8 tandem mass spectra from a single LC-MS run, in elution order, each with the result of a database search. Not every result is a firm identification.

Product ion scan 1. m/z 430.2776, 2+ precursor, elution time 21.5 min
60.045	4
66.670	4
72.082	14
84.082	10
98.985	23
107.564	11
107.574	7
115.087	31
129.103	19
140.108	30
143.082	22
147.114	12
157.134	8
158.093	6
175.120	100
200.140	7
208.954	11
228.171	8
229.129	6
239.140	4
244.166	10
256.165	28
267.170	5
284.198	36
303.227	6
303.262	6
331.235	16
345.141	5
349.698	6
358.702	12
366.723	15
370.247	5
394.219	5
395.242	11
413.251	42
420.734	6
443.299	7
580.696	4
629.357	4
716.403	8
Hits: unknown

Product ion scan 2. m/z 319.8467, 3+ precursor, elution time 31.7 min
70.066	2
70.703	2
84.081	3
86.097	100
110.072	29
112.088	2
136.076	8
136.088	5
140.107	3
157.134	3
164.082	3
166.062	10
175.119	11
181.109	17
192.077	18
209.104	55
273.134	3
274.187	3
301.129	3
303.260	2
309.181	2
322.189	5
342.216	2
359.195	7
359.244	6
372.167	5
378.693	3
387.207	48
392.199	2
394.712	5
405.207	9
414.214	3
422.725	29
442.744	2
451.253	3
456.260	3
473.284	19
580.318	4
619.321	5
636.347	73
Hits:
1) LASHNLFR (0.25)
Peak identities: 86.097 is imm(L/I), 110.072 is imm(H), 112.088 is imm(R-NH3), 157.134 is a2, 175.119 is y1, 322.189 is y2, 378.693 is y6-NH3^2+, 387.207 is y6^2+, 414.214 is y7-NH3^2+, 422.725 is y7^2+, 619.321 is b6-NH3, 636.347 is b6

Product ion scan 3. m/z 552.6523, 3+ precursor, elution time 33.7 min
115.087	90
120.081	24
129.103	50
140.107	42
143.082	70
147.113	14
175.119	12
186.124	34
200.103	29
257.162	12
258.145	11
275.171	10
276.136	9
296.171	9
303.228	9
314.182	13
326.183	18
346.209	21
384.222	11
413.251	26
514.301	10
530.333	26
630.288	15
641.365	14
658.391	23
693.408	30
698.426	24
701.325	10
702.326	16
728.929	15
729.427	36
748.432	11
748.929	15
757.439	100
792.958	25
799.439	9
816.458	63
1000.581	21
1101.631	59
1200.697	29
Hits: unknown

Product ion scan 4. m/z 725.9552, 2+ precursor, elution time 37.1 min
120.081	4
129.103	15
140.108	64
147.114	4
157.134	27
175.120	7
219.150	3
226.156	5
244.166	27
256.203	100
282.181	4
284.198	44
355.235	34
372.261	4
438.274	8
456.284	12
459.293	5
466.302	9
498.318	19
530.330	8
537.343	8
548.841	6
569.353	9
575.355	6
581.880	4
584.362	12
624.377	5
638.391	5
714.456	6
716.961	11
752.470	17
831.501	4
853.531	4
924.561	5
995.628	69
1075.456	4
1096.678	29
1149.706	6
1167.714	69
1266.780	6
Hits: no peptide assigned

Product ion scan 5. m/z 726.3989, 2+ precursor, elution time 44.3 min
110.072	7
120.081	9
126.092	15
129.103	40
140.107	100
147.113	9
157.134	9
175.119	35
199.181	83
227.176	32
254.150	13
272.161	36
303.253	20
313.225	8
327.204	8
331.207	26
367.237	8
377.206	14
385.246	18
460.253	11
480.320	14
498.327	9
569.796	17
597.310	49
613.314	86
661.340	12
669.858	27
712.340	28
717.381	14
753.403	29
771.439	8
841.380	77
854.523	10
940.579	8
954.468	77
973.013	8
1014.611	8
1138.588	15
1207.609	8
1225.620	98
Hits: not identified

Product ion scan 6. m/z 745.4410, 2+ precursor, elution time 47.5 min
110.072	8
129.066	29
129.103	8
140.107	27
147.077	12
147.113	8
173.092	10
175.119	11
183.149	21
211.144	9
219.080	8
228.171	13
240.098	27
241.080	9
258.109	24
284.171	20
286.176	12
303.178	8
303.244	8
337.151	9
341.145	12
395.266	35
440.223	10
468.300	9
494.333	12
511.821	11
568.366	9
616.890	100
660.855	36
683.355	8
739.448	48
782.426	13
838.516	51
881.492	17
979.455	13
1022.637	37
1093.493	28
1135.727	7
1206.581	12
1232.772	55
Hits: unidentified

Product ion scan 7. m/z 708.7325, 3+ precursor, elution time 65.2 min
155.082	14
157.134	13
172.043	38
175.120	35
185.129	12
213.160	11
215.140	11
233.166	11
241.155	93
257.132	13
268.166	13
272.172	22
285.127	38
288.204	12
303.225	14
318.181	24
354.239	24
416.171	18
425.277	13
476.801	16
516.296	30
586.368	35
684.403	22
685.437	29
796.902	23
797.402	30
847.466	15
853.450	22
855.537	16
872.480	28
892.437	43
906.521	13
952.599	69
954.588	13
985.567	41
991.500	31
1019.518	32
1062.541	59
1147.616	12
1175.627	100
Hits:
1) LALQQDLTSMAPGLVIQAVR (0.90)
Chemical formula: C93H162N26O28S; Calculated mass: 2123.1773 Da; Error: -0.7 ppm; Stretches of unproven order: L1-A2, L3-A11, G13-L14, I16-V19
Peak identities: 157.134 is a2, 175.120 is y1, 185.129 is b2, 268.166 is int PGL, 476.801 is y9^2+, 586.368 is y5, 685.437 is y6, 855.537 is y8, 952.599 is y9

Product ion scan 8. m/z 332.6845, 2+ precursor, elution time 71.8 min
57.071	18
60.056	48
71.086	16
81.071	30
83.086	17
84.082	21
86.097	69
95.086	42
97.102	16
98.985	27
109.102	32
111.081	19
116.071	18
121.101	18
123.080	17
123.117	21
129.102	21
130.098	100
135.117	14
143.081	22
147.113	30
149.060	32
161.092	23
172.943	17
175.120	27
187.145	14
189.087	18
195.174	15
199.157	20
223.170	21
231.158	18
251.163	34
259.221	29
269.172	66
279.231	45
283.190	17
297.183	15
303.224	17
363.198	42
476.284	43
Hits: none found

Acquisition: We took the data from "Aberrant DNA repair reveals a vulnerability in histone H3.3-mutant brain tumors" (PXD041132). The sample material stems from Homo sapiens. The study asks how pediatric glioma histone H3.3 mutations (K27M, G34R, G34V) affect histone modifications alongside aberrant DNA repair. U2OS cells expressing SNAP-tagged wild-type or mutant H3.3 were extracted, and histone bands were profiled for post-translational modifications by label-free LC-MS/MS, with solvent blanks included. Experimental condition: strain: U2OS; material: cells (histone gel bands from total extract). For digestion, trypsin was used. These are HCD spectra acquired on Q Exactive HF.